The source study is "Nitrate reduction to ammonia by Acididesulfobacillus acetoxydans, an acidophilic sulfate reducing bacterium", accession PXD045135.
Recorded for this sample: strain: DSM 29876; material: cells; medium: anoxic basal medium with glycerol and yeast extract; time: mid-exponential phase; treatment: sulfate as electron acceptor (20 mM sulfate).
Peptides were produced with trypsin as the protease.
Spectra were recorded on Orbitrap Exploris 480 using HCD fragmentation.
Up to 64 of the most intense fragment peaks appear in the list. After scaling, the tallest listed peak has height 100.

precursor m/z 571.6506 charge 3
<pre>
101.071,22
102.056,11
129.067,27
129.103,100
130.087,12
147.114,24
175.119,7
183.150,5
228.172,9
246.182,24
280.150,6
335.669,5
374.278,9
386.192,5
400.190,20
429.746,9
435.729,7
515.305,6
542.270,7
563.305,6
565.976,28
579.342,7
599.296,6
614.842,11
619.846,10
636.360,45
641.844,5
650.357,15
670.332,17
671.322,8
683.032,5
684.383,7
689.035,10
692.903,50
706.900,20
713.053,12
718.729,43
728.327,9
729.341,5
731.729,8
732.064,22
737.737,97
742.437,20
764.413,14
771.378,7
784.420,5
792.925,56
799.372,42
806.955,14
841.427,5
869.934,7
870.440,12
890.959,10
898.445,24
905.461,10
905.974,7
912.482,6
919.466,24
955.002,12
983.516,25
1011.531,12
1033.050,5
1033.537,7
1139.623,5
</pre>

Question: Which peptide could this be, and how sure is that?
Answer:
1. KGDLALQEGLERVER | 99%

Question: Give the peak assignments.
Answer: 792.93 y14++, 565.98 precursor-NH3+++, 101.07 imm. Q, 706.90 y12++, 650.36 y11++, 764.41 y13++, 102.06 imm. E, 614.84 y10++, 429.75 y7++, 175.12 y1, 912.48 b9, 641.84 y11-NH3++
Another precursor seems to contribute: AGGERAQEVLNQAREEAVKVK, 4+, precursor 571.31. Ions: 129.07 b2, 147.11 y1, 246.18 y2, 374.28 y3, 542.27 b6, 670.33 b7, 799.37 b8, 898.45 b9, 1011.53 b10